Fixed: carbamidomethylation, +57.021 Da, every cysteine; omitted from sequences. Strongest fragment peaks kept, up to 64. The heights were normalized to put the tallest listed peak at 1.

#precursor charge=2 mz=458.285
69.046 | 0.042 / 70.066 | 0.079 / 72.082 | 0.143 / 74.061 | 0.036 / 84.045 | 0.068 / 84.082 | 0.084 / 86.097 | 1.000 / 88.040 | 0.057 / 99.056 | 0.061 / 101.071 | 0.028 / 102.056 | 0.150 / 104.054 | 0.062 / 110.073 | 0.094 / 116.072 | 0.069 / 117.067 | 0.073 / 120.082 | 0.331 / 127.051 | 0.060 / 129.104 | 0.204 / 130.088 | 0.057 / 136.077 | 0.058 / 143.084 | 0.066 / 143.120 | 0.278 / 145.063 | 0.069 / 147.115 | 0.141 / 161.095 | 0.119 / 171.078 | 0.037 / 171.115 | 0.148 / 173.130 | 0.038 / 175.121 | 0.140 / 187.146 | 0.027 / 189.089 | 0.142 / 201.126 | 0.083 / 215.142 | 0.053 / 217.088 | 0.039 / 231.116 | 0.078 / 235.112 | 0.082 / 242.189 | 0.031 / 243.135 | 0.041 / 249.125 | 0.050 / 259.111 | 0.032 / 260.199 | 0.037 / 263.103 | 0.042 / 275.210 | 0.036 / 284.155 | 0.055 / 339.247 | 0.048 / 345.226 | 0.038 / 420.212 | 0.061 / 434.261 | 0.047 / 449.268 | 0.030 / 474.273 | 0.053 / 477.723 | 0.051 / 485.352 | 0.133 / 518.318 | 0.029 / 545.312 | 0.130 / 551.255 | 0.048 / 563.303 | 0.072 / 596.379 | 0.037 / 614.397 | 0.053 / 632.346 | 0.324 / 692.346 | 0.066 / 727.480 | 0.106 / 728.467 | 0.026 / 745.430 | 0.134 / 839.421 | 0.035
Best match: STIEPLKK, low; alternatively STLEPLKK, low
Leucine and isoleucine cannot be told apart here.
Peaks accounted for (first sequence):
70.066,imm(P)
74.061,imm(T)
84.045,imm(E-H2O)
84.082,imm(K-NH3)
86.097,imm(L/I)
102.056,imm(E)
129.104,y(1)-H2O+
130.088,y(1)-NH3+
147.115,y(1)+
161.095,a(2)+
171.078,b(2)-H2O+
189.089,b(2)+
275.210,y(2)+
485.352,y(4)+
596.379,y(5)-H2O+
614.397,y(5)+
727.480,y(6)+

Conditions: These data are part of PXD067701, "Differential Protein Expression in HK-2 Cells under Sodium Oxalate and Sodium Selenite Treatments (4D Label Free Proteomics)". Sample source (organism): Homo sapiens. Conditions of this sample: strain: HK-2; material: cells. Protease for the digest: trypsin. Precursors were fragmented using HCD; instrument: Q Exactive.